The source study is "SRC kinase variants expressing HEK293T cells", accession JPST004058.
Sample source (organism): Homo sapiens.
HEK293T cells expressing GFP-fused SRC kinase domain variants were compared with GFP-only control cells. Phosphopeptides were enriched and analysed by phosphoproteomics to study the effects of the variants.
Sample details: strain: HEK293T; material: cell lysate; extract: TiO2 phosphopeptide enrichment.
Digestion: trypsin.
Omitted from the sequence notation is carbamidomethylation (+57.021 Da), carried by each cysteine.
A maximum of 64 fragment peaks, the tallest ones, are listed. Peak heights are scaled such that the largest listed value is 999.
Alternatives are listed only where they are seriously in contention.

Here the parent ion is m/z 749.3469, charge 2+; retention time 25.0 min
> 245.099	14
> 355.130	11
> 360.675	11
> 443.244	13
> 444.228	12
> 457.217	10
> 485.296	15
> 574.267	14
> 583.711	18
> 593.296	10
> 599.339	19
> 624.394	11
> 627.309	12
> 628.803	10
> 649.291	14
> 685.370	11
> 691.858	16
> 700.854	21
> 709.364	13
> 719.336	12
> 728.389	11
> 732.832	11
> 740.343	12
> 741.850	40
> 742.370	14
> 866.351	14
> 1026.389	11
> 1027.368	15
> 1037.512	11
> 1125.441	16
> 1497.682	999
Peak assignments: 485.30 [y4], 599.34 [y5 +N], 728.39 [y6 +E], 740.34 [precursor-H2O++], 1497.68 [precursor]
Proposed sequence: NGLY(ph)EIENGRPR
How sure: 90%
PTMs: phosphorylation on Y4 | Formula: C60H97N20O23P | Precursor mass error: +1.3 ppm | Matched intensity: 74% | Bond coverage: 3 of 11 | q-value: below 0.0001 | Measured neutral mass: 1496.679 Da | Order not shown by the fragments: N1-I6, G9-R12